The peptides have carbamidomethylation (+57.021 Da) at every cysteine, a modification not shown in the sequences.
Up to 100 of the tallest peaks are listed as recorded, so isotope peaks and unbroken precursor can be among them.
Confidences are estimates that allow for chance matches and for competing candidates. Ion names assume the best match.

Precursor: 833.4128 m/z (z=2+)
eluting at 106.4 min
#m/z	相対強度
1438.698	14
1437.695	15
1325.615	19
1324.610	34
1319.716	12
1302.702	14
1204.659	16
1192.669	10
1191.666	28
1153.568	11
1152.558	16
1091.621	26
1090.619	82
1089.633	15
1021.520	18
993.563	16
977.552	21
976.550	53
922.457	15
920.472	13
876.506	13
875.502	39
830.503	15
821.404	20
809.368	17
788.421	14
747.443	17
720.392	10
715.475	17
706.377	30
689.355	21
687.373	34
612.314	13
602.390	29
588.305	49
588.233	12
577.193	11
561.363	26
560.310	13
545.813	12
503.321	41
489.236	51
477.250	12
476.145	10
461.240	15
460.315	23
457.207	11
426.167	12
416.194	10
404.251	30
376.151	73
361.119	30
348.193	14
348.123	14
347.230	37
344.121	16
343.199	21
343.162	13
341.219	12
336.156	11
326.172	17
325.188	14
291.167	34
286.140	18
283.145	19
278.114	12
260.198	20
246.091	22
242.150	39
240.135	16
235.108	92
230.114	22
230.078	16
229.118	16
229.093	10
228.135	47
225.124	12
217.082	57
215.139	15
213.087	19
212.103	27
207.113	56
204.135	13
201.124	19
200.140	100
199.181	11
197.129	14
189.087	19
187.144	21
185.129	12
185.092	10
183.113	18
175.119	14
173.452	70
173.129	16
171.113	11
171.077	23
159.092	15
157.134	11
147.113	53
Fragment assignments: 147.11 y1, 159.09 imm. W, 189.09 a2, 217.08 b2, 260.20 y2, 347.23 y3, 348.12 b3, 460.32 y4, 561.36 y5, 577.19 b5, 747.44 y6, 875.50 y8, 876.51 y8 13C, 976.55 y9, 977.55 y9 13C, 1089.63 y10, 1204.66 y11
Best hit: TDMNDLTGAWTLSIK, 99%
Modified residues: none
Elemental formula: C72H116N18O25S
Precursor error: +1.8 ppm
Explained intensity: 19%
Bond coverage: 12 of 14
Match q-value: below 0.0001
Source protein: Alpha-2-macroglobulin family protein (HMPREF0397_0223, D5RAI8)
Observed mass: 1664.811 Da
Residues whose order the peaks leave open: T1-D2, G8-A9

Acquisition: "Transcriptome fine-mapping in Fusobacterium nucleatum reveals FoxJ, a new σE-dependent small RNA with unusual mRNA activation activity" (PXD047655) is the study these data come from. Sample: Fusobacterium nucleatum subsp. nucleatum ATCC 23726. Sample details: strain: ATCC 23726; material: cells; genome: NZ_CP028109.1. The digesting enzyme was trypsin. How were the spectra acquired? On Orbitrap Fusion, using HCD.